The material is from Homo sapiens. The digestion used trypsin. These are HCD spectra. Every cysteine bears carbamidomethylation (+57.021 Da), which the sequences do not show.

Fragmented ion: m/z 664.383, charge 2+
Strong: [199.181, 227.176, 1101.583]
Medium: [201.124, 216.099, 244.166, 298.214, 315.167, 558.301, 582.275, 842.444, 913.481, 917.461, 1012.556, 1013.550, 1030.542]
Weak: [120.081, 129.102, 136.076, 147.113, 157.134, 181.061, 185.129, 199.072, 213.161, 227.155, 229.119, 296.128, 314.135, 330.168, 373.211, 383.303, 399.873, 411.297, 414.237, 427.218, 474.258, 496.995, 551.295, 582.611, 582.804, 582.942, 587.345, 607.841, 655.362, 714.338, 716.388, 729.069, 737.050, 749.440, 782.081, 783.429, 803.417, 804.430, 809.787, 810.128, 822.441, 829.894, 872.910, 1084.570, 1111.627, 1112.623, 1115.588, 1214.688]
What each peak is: 129.102 -> y1-H2O; 147.113 -> y1; 157.134 -> internal-IA-CO; 185.129 -> internal-IA; 199.181 -> a2; 227.176 -> b2; 244.166 -> y2; 298.214 -> b3; 315.167 -> internal-INS; 330.168 -> internal-SEL; 373.211 -> y3; 383.303 -> a4; 411.297 -> b4; 474.258 -> y4; 551.295 -> y10++; 587.345 -> y5; 607.841 -> y11++; 716.388 -> y6; 803.417 -> y7; 917.461 -> y8; 1030.542 -> y9; 1101.583 -> y10
ID: IIAINSELTQ[+0.9840]PK (prob. 90%)
Chemical formula: C59H102N14O20
Theoretical neutral mass: 1326.7395 Da
Source protein: Fatty acyl-CoA reductase 1 (FAR1, Q8WVX9)
Residues: 79-90
Measured neutral mass: 1326.751 Da
Order taken from the database: none